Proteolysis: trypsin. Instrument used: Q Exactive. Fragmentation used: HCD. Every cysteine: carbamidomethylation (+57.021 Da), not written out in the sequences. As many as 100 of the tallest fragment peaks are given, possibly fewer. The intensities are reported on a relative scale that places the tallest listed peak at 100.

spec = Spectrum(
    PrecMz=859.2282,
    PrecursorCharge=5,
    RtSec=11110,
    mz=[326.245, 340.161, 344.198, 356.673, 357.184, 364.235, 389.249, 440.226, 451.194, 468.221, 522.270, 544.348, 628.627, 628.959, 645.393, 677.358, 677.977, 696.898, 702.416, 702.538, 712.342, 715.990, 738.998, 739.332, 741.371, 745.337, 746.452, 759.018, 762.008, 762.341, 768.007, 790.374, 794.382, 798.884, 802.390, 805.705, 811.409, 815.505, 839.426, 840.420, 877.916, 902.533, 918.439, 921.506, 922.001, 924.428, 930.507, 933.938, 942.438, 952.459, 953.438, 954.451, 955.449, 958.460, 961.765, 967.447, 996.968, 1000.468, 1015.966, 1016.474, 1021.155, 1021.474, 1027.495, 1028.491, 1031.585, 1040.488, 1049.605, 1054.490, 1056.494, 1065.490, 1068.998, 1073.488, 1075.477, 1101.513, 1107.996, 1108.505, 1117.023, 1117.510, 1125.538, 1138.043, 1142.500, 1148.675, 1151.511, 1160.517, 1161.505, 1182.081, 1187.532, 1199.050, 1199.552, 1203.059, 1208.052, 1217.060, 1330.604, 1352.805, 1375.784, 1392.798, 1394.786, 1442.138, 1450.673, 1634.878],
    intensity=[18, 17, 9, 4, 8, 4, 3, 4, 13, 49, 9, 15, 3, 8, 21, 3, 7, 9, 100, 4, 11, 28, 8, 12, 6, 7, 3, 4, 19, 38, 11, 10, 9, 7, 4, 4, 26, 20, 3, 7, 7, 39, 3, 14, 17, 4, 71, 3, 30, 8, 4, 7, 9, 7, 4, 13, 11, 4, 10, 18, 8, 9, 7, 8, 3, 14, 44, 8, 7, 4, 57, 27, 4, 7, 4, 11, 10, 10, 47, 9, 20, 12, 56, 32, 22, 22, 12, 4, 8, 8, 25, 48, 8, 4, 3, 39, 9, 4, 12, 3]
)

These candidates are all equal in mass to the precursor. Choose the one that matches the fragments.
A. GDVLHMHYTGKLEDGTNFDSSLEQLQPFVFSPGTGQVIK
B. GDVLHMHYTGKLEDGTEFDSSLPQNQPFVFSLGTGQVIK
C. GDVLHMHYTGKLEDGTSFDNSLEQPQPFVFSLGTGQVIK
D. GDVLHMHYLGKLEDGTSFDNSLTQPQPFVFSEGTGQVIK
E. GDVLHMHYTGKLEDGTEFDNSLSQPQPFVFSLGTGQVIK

GDVLHMHYTGKLEDGTEFDSSLPQNQPFVFSLGTGQVIK, choice B. Looking at matched b and y ions, we get 10 for A, 27 for B, 18 for C, 7 for D and 23 for E.

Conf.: 99%
Ions assigned: 544.348 (y5) | 645.393 (y6) | 702.416 (y7) | 815.505 (y8) | 902.533 (y9) | 1049.605 (y10) | 1148.675 (y11) | 1392.798 (y13) | 696.898 (y13++) | 1634.878 (y15) | 930.507 (y17++) | 522.270 (b5) | 790.374 (b7) | 953.438 (b8) | 1054.490 (b9) | 741.371 (b13++) | 798.884 (b14++) | 877.916 (b16++) | 942.438 (b17++) | 628.627 (b17+++) | 1015.966 (b18++) | 1073.488 (b19++) | 715.990 (b19+++) | 1160.517 (b21++) | 1217.060 (b22++) | 1450.673 (b26++) | 967.447 (b26+++) | 1031.585 (y10-H2O) | 1375.784 (y13-NH3) | 921.506 (y17-H2O++) | 922.001 (y17-NH3++) | 468.221 (b8-H2O++) | 933.938 (b17-NH3++) | 1107.996 (b20-H2O++) | 1108.505 (b20-NH3++) | 1151.511 (b21-H2O++) | 1208.052 (b22-H2O++) | 1442.138 (b26-NH3++) | 340.161 (internal PQN) | 344.198 (internal PFV) | 712.342 (internal PQNQPF) | 1016.474 (b18++ iso1)